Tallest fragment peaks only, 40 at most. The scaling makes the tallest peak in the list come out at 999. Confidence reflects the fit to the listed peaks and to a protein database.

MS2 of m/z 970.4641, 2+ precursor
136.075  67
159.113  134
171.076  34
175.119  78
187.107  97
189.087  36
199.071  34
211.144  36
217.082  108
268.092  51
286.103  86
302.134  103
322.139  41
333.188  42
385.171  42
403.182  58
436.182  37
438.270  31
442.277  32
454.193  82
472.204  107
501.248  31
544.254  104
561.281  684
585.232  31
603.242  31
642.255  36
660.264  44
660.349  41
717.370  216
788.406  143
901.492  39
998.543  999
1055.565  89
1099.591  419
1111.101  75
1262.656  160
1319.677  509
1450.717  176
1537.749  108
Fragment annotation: y1 (175.119), y3 (333.188), y5 (561.281), y6 (660.349), y7 (717.370), y8 (788.406), y9 (901.492), y10 (998.543), y11 (1099.591), y12 (1262.656), y13 (1319.677), y14 (1450.717), y15 (1537.749), b2 (187.107), b3 (302.134), b4 (403.182), y5-NH3 (544.254), b4-H2O (385.171), b5-H2O (472.204), b6-H2O (603.242), b7-H2O (660.264), a2 (159.113), internal TS-H2O (171.076), internal TS (189.087), internal DT-H2O (199.071), internal PL (211.144), internal DT (217.082), internal GYT (322.139), internal PLAGV (438.270), immonium Y (136.075)
Candidate sequences:
#1 SVDTSMGYTPLAGVPMGTR: 0.99
Modifications: none
Theoretical neutral mass: 1938.9179 Da
Share of listed intensity explained: 90%
Backbone bonds with an ion: 15 of 18
Protein's organism: Thermoclostridium stercorarium

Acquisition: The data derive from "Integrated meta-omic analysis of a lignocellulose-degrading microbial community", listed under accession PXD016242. Sample conditions: organism: SEM1b microbial consortium (Ruminiclostridium thermocellum, Coprothermobacter proteolyticus, Methanothermobacter thermautotrophicus and others); material: cells from culture; medium: spruce cellulose medium; time: 18 h. Cleaved with trypsin. Fragment spectra were generated by HCD and measured on Q Exactive.